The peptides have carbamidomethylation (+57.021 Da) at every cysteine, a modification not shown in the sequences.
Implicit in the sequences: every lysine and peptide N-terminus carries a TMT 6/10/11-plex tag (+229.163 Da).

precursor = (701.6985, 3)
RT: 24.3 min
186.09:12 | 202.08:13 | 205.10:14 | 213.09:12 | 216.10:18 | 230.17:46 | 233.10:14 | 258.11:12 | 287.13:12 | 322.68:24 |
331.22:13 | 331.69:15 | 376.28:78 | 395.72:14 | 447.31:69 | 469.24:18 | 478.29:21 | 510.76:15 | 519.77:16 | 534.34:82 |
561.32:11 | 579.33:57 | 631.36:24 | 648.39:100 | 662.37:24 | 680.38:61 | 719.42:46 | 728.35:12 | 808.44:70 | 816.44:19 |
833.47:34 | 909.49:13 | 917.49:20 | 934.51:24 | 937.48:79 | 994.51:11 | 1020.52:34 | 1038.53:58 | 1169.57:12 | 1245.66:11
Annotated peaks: 186.09 = internal NA, 205.10 = internal TM-CO, 216.10 = internal TN, 230.17 = intact tag, 233.10 = internal TM, 258.11 = internal QE, 287.13 = internal TNA, 331.22 = b1, 376.28 = y1, 447.31 = y2, 478.29 = b2, 534.34 = y3, 561.32 = b3-H2O, 579.33 = b3, 631.36 = y4-NH3, 648.39 = y4, 662.37 = b4-H2O, 680.38 = b4, 719.42 = y5, 808.44 = b5, 816.44 = y6-NH3, 833.47 = y6, 909.49 = a6, 917.49 = y7-NH3, 934.51 = y7, 937.48 = b6, 1020.52 = b7-H2O, 1038.53 = b7, 1169.57 = b8
Best hit: TFTTQETMTNANSAK
Match confidence: secure, 99%
PTMs: only the fixed ones
Molecular formula: C83[13C]8H149N21[15N]2O31S
Calculated monoisotopic mass: 2102.0720 Da
Error: +0.8 ppm
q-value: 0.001
Observed mass: 2102.074 Da
Residues the ladder does not order: none

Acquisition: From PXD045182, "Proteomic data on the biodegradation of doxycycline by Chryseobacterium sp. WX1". organism=Chryseobacterium sp. P567. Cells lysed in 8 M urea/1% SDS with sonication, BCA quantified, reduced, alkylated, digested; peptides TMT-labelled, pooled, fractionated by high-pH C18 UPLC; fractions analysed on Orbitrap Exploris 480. The sample: strain: WX1; material: cells; time: 24 h; medium: doxycycline degradation medium. Proteins were digested with trypsin. Note that the data were acquired on Orbitrap Exploris 480 with HCD fragmentation.